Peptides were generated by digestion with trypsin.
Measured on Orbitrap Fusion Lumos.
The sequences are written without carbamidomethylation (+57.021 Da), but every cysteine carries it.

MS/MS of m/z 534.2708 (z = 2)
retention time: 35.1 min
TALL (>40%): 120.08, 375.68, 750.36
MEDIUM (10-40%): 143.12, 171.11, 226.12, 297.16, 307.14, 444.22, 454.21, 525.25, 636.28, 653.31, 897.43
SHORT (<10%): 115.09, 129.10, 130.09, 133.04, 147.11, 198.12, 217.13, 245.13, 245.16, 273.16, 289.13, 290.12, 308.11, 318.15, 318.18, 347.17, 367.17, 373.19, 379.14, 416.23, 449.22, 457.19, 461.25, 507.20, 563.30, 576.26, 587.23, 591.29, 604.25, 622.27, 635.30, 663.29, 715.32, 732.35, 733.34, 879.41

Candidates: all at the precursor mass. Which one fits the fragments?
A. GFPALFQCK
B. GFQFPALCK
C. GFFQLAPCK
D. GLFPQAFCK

D
Count of matched b and y ions: 3 for A, 2 for B, 2 for C and 11 for D.

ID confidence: 99%
Annotated peaks:
mz,ion
120.08,F immonium
129.10,y1-H2O
130.09,y1-NH3
133.04,C(cam) immonium
143.12,a2
147.11,y1
171.11,b2
198.12,internal-PQ-CO
217.13,internal-FP-CO
226.12,internal-PQ
245.13,internal-FP
289.13,y2-H2O
290.12,y2-NH3
297.16,internal-PQA
307.14,y2
308.11,internal-FC
318.18,b3
347.17,internal-QAF
367.17,y6-NH3++
373.19,internal-FPQ
375.68,y6++
379.14,internal-AFC
444.22,internal-FPQA
449.22,y7++
454.21,y3
507.20,internal-QAFC
525.25,y4
604.25,internal-PQAFC
636.28,y5-NH3
653.31,y5
750.36,y6
897.43,y7